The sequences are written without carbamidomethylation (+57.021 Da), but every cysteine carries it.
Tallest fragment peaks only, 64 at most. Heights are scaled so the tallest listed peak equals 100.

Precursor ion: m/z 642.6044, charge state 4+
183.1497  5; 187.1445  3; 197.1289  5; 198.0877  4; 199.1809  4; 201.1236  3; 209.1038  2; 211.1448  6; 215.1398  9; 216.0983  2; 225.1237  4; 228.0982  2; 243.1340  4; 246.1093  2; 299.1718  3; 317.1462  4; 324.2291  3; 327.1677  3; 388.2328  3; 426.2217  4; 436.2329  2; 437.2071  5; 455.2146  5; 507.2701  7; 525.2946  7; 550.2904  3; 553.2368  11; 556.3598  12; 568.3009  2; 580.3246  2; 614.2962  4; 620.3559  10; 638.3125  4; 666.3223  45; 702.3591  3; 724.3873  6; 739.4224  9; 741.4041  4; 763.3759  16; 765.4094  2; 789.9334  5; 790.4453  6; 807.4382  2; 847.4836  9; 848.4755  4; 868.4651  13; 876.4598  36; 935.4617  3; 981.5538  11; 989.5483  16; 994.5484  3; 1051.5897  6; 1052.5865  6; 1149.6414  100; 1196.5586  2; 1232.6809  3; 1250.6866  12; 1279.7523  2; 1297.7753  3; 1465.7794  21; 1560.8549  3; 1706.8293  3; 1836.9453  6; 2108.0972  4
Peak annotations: y3 388.2328, y4 525.2946, y6 739.4224, y7 868.4651, y8 981.5538, y9 1052.5865, y10 1149.6414, y11 1250.6866, y14 1465.7794, y15++ 789.9334, b2 209.1038, b5 553.2368, b6 666.3223, b7 763.3759, b8 876.4598, b9 989.5483, b11++ 580.3246, b22+++ 765.4094, y7-NH3++ 426.2217, y11-H2O 1232.6809, y14-H2O++ 724.3873, y15-H2O 1560.8549, internal IP-CO 183.1497, internal TL-CO 187.1445, internal TL-H2O 197.1289, internal GSA-H2O 198.0877, internal IP 211.1448, internal TL 215.1398, internal GSA 216.0983, internal LE-H2O 225.1237, internal LE 243.1340, internal GSAT 317.1462, internal IPI 324.2291
Likeliest peptide: AHSEQIPIILGSATPALETLHNVR (confident)
Molecular formula: C113H187N33O35
Calculated mass: 2566.3867 Da
Stretches of unproven order: A1-H2, S3-Q5, S12-A13, T19-L20, V23-R24

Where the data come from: organism=Enterobacter cloacae. The protease here was trypsin. For these measurements the instrument was Q Exactive Plus. Processing: isotope clusters collapsed and converted to charge 1; other peaks left as measured.